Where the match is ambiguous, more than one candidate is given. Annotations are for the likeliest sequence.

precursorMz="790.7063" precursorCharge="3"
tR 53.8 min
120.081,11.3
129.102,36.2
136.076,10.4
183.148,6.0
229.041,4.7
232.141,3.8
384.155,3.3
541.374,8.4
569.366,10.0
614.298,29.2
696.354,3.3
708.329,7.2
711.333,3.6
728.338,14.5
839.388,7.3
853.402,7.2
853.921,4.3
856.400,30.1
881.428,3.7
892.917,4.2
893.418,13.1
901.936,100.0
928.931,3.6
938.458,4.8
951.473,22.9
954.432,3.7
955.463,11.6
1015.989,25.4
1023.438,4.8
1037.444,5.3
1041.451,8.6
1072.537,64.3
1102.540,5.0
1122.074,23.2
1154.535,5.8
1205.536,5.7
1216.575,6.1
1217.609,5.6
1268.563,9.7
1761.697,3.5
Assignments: 120.081: b2-H2O++, 136.076: imm(Y), 614.298: y5, 708.329: b13++, 728.338: y6, 839.388: y7-NH3, 853.402: y15-H2O++, 856.400: y7, 938.458: y8-NH3, 954.432: b9, 955.463: y8, 1023.438: b10-H2O, 1041.451: b10, 1102.540: y9, 1154.535: b11, 1216.575: y10, 1268.563: b12
Matches:
- KQDSSTGSYSINFVQNPNNNR 90%
Mods: none | Monoisotopic mass: 2369.0996 Da | Error: -1.1 ppm | Intensity explained: 33% | Bond coverage: 8 of 20 | From protein: Tetratricopeptide repeat protein 1 (TTC1, Q99614) | Location: 272-292

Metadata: Sample source (organism): Homo sapiens. The sample: material: frontal cortex; clinical group: Alzheimer's disease. The sample was digested using Lys-N. Fragment spectra were generated by HCD and measured on Orbitrap Eclipse.